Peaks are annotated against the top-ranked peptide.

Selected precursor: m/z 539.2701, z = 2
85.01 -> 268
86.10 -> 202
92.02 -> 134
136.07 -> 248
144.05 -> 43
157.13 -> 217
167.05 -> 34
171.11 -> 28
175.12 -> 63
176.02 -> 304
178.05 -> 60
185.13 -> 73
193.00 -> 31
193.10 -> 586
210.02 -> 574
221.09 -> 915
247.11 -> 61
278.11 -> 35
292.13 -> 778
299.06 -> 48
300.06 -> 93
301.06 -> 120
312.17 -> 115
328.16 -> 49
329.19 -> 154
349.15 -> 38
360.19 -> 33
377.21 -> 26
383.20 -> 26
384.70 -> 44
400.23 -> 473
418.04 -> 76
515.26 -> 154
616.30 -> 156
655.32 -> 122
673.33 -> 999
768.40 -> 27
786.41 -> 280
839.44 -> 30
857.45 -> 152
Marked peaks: {"y1 +R": 175.12, "y3 +PG": 329.19, "y4 +A": 400.23, "y5 +D": 515.26, "y6 +T": 616.30, "y7 +G": 673.33, "y8 +L": 786.41, "y9 +A": 857.45, "b2 +GY": 221.09, "b3 +A": 292.13, "y3-NH3": 312.17, "y4-NH3": 383.20, "y7-H2O": 655.32, "y7-H2O 2+": 328.16, "y8-H2O": 768.40, "y8-H2O 2+": 384.70, "y9-H2O": 839.44, "a2": 193.10, "internal AL-CO": 157.13, "internal LG": 171.11, "internal AL": 185.13, "immonium L/I": 86.10, "immonium Y": 136.07}
Top candidate: GYALGTDAPGR (confidence 0.99)
Modified residues: none
Calculated monoisotopic mass: 1076.5251 Da
Precursor mass error: +0.5 ppm
Bond coverage: 8 of 10
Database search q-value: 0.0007
Neutral mass: 1076.526 Da
Stretches of unproven order: G1-Y2, P9-G10

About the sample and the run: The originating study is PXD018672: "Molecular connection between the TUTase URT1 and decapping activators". Source organism: Arabidopsis thaliana. Enzyme: trypsin.